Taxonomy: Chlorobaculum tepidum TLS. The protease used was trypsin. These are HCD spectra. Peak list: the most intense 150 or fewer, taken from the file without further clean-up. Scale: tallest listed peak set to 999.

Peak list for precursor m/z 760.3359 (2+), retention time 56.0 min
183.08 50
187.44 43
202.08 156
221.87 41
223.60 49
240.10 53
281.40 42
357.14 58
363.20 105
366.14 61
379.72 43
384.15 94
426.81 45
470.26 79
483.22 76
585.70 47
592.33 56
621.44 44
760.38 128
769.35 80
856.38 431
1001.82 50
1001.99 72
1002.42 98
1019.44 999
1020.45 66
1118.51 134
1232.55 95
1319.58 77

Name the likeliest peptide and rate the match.
EASNVYSNYESTR, probability 0.99

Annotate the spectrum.
183.08 -> b2-H2O | 202.08 -> int(SN) | 363.20 -> y3 | 384.15 -> b4-H2O | 483.22 -> b5-H2O | 769.35 -> y6 | 856.38 -> y7 | 1002.42 -> y8-NH3 | 1019.44 -> y8 | 1020.45 -> y8 13C | 1118.51 -> y9 | 1232.55 -> y10 | 1319.58 -> y11